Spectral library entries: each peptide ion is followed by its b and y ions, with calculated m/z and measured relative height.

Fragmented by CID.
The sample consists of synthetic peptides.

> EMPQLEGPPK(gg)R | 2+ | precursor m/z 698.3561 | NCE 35
    486.202 1 <b4>
    514.310 2 <y3>
    519.788 1 <y8 2+>
    568.315 100 <y9 2+>
    599.286 3 <b5>
    611.362 20 <y4>
    633.835 4 <y10 2+>
    668.384 32 <y5>
    728.328 6 <b6>
    785.350 6 <b7>
    797.426 12 <y6>
    910.510 5 <y7>
    1135.622 3 <y9>
    1221.593 1 <b10>

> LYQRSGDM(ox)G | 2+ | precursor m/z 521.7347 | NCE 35
    223.075 7 <y2>
    277.155 41 <b2>
    338.102 7 <y3>
    383.661 11 <y7 2+>
    395.123 7 <y4>
    405.213 6 <b3>
    465.193 18 <y8 2+>
    482.155 28 <y5>
    484.219 60 <b8 2+>
    561.314 21 <b4>
    638.256 35 <y6>
    648.346 16 <b5>
    705.368 14 <b6>
    766.315 100 <y7>
    820.395 18 <b7>
    929.378 4 <y8>

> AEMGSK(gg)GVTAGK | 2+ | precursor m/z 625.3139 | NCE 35
    201.087 5 <b2>
    204.134 5 <y2>
    275.171 6 <y3>
    332.127 2 <b3>
    376.219 19 <y4>
    387.727 1 <y7 2+>
    389.149 2 <b4>
    431.243 3 <y8 2+>
    459.754 7 <y9 2+>
    475.287 3 <y5>
    476.181 2 <b5>
    488.232 2 <b9 2+>
    525.274 100 <y10 2+>
    532.309 25 <y6>
    552.261 1 <b11 2+>
    589.795 4 <y11 2+>
    718.319 7 <b6>
    774.447 9 <y7>
    775.340 4 <b7>
    861.479 8 <y8>
    874.409 14 <b8>
    918.500 26 <y9>
    975.456 5 <b9>
    1046.494 7 <b10>
    1049.541 10 <y10>
    1103.515 3 <b11>

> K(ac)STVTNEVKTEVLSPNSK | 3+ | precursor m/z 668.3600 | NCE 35
    234.145 1 <y2>
    258.145 9 <b2>
    348.188 1 <y3>
    359.193 6 <b3>
    445.241 13 <y4>
    458.261 8 <b4>
    487.761 2 <y9 2+>
    515.282 3 <b9 2+>
    532.273 31 <y5>
    551.809 10 <y10 2+>
    559.309 3 <b5>
    565.806 5 <b10 2+>
    601.343 13 <y11 2+>
    630.328 19 <b11 2+>
    645.357 31 <y6>
    673.352 1 <b6>
    679.862 4 <b12 2+>
    722.886 11 <y13 2+>
    736.404 9 <b13 2+>
    744.425 23 <y7>
    773.410 36 <y14 2+>
    779.920 3 <b14 2+>
    802.394 6 <b7>
    822.944 23 <y15 2+>
    873.468 100 <y8>
    885.468 2 <b16 2+>
    901.463 12 <b8>
    916.984 29 <y17 2+>
    928.984 4 <b17 2+>
    974.515 18 <y9>
    1029.557 4 <b9>
    1102.610 4 <y10>
    1201.679 1 <y11>
    1259.648 1 <b11>

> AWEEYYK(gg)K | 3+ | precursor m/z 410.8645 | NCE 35
    147.113 5 <y1>
    195.129 1 <y2 2+>
    258.124 100 <b2>
    276.661 8 <y3 2+>
    358.192 23 <y4 2+>
    387.166 25 <b3>
    389.251 39 <y2>
    422.714 4 <y5 2+>
    487.235 76 <y6 2+>
    516.209 15 <b4>
    542.740 3 <b7 2+>
    552.314 31 <y3>
    580.275 49 <y7 2+>
    679.272 11 <b5>
    715.377 12 <y4>
    842.336 2 <b6>
    844.420 2 <y5>

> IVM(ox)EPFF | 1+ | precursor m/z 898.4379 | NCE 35
    313.155 21 <y2>
    360.195 23 <b3>
    410.207 85 <y3>
    489.238 100 <b4>
    539.250 26 <y4>
    586.291 17 <b5>
    686.285 63 <y5>
    733.359 77 <b6>
    785.354 3 <y6>

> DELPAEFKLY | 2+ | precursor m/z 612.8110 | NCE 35
    182.081 4 <y1>
    245.077 33 <b2>
    295.165 5 <y2>
    358.161 27 <b3>
    423.260 9 <y3>
    434.234 24 <y7 2+>
    455.214 1 <b4>
    465.732 2 <b8 2+>
    490.776 20 <y8 2+>
    522.274 8 <b9 2+>
    526.251 2 <b5>
    570.329 9 <y4>
    655.293 7 <b6>
    699.371 4 <y5>
    770.408 3 <y6>
    802.362 8 <b7>
    867.461 100 <y7>
    930.457 9 <b8>
    980.545 6 <y8>
    1043.541 20 <b9>

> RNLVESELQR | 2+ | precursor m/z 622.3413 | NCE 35
    271.151 9 <b2>
    381.193 4 <y6 2+>
    384.235 9 <b3>
    416.262 74 <y3>
    483.304 26 <b4>
    544.291 22 <y9 2+>
    545.304 9 <y4>
    612.346 70 <b5>
    632.336 61 <y5>
    699.378 9 <b6>
    761.379 22 <y6>
    828.421 100 <b7>
    860.447 13 <y7>
    941.505 26 <b8>
    973.531 22 <y8>
    1069.564 48 <b9>
    1087.574 43 <y9>

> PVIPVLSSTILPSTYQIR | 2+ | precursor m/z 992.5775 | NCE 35
    310.213 4 <b3>
    416.262 1 <y3>
    506.334 5 <b5>
    579.325 3 <y4>
    619.418 7 <b6>
    680.373 10 <y5>
    706.450 4 <b7>
    767.405 2 <y6>
    793.482 9 <b8>
    864.457 100 <y7>
    894.529 16 <b9>
    977.541 29 <y8>
    1007.614 6 <b10>
    1090.625 15 <y9>
    1120.698 24 <b11>
    1191.673 9 <y10>
    1278.705 9 <y11>
    1365.737 15 <y12>
    1478.821 5 <y13>
    1674.943 17 <y15>

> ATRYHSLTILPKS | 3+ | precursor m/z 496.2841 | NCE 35
    173.092 2 <b2>
    234.145 4 <y2>
    315.161 12 <b5 2+>
    329.193 2 <b3>
    331.198 25 <y3>
    358.677 37 <b6 2+>
    386.252 5 <y7 2+>
    415.219 57 <b7 2+>
    429.768 6 <y8 2+>
    444.282 18 <y4>
    465.743 46 <b8 2+>
    522.285 48 <b9 2+>
    557.366 13 <y5>
    578.827 100 <b10 2+>
    579.830 11 <y10 2+>
    627.354 19 <b11 2+>
    629.315 17 <b5>
    657.880 4 <y11 2+>
    658.413 42 <y6>
    691.401 4 <b12 2+>
    708.404 4 <y12 2+>
    716.347 5 <b6>
    771.497 10 <y7>
    829.432 2 <b7>
    858.529 5 <y8>
    1043.563 2 <b9>
    1156.647 2 <b10>

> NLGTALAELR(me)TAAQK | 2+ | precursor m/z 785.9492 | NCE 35
    228.134 4 <b2>
    275.171 8 <y2>
    285.156 5 <b3>
    346.208 16 <y3>
    386.203 8 <b4>
    417.246 7 <y4>
    457.241 7 <b5>
    501.291 2 <y9 2+>
    518.293 21 <y5>
    527.306 4 <b10 2+>
    557.833 7 <y10 2+>
    570.325 8 <b6>
    577.830 4 <b11 2+>
    593.351 12 <y11 2+>
    613.349 6 <b12 2+>
    641.362 7 <b7>
    643.875 14 <y12 2+>
    648.867 7 <b13 2+>
    672.386 89 <y13 2+>
    688.410 36 <y6>
    712.896 7 <b14 2+>
    728.928 28 <y14 2+>
    770.404 14 <b8>
    801.494 55 <y7>
    883.488 6 <b9>
    930.537 53 <y8>
    1001.574 100 <y9>
    1053.605 26 <b10>
    1114.658 55 <y10>
    1154.653 14 <b11>
    1185.695 39 <y11>
    1225.690 40 <b12>
    1286.743 8 <y12>
    1296.727 52 <b13>
    1343.764 25 <y13>
    1424.786 22 <b14>

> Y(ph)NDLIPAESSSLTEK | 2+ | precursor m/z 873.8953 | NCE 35
    358.080 5 <b2>
    473.107 5 <b3>
    586.191 17 <b4>
    664.351 3 <y6>
    699.275 43 <b5>
    751.383 3 <y7>
    752.380 2 <y14 2+>
    796.328 1 <b6>
    996.407 2 <b8>
    1048.516 100 <y10>
    1083.439 1 <b9>
    1161.600 7 <y11>
    1274.684 1 <y12>